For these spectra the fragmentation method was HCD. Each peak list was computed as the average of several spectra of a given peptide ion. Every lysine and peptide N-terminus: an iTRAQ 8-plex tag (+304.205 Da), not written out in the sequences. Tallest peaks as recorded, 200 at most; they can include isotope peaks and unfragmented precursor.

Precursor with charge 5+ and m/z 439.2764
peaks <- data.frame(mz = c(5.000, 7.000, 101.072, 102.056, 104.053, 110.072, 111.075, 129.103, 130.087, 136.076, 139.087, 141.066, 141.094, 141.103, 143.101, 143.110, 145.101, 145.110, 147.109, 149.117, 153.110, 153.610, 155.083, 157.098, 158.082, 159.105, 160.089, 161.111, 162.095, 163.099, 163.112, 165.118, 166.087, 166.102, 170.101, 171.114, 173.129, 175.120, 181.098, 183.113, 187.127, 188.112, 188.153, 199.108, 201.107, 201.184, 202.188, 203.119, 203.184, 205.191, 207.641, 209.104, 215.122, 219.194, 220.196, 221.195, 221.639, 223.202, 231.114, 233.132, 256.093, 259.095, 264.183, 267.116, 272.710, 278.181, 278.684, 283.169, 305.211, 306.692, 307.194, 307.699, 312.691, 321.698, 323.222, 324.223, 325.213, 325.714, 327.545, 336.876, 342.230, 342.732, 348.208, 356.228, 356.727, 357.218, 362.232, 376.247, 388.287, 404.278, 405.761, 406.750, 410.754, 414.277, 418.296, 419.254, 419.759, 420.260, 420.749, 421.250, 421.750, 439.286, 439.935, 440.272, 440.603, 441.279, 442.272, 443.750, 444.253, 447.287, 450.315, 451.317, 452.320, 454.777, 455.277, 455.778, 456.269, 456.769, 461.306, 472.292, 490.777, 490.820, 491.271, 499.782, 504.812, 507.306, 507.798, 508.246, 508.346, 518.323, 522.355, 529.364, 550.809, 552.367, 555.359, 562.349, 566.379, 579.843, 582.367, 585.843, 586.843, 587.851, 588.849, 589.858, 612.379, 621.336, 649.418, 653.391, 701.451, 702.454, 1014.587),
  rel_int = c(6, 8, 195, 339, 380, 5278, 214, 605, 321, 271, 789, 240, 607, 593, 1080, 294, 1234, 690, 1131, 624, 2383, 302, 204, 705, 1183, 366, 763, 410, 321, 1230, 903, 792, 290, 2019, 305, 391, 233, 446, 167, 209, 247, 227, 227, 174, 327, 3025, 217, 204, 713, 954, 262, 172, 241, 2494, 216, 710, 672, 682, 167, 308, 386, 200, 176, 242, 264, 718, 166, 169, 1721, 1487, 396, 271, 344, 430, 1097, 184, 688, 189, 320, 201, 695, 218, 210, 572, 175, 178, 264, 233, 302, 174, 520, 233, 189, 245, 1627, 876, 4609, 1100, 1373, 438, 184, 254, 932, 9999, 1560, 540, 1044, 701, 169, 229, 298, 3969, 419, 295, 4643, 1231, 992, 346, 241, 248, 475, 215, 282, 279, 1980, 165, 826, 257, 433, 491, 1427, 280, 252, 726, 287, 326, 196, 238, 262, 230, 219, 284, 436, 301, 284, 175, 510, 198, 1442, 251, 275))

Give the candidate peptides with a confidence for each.
HLGVEASLKPTK, high, 99%

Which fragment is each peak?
[(451.317, "y1"), (552.367, "y2"), (649.418, "y3"), (325.213, "y3(2+)"), (442.272, "b1"), (221.639, "b1(2+)"), (555.359, "b2"), (278.181, "b2(2+)"), (612.379, "b3"), (306.692, "b3(2+)"), (356.228, "b4(2+)"), (420.749, "b5(2+)"), (456.269, "b6(2+)"), (499.782, "b7(2+)"), (490.777, "b7-18(2+)"), (414.277, "a1"), (102.056, "imm E"), (110.072, "imm H"), (305.211, "tag ion"), (111.075, "imm H M+1"), (278.684, "b2(2+) M+1"), (307.194, "b3(2+) M+1"), (307.699, "b3(2+) M+2"), (325.714, "y3(2+) M+1"), (356.727, "b4(2+) M+1"), (421.250, "b5(2+) M+1"), (421.750, "b5(2+) M+2"), (452.320, "y1 M+1"), (456.769, "b6(2+) M+1"), (491.271, "b7-18(2+) M+1")]